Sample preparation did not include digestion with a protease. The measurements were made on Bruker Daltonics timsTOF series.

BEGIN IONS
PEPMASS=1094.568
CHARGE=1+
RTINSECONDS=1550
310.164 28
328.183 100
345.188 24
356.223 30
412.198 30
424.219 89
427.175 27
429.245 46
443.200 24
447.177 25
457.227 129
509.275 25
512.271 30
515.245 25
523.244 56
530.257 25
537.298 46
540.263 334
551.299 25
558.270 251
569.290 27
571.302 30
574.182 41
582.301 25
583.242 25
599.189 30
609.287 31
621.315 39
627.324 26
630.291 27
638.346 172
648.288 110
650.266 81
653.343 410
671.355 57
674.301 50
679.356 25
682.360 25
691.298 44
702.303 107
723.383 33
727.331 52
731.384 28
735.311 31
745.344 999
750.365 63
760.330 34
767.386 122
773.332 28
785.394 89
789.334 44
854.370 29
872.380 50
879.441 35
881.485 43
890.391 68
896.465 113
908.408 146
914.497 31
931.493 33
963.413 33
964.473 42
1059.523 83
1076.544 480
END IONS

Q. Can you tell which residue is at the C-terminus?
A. Y = tyrosine.

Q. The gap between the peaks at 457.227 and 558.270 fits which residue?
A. Between the peaks lies a gap of 101.043, matching threonine (T), for which the residue mass is 101.048.

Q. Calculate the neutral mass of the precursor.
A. 1093.561 Da, from (m/z − 1.00728) × 1.

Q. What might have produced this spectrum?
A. DVIETINKY
Chance of being right: 99%
Could also be: -

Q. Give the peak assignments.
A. parent-H2O = 1076.54 | b6-H2O = 653.34 | b5-H2O = 540.26 | b5 = 558.27 | y5 = 638.35 | b4 = 457.23 | y6 = 767.39 | b8-NH3 = 896.47 | b3 = 328.18 | b7 = 785.39 | y3 = 424.22 | y6-NH3 = 750.37 | b6 = 671.36 | y4 = 537.30 | y5-NH3 = 621.32 | int. INK = 356.22
Likely also present: GEYPPGTSTW/1 at m/z 1094.48, with b4 = 447.18 | y6 = 648.29 | b7 = 702.30 | y7 = 745.34 | b8 = 789.33 | b9 = 890.39 | y8 = 908.41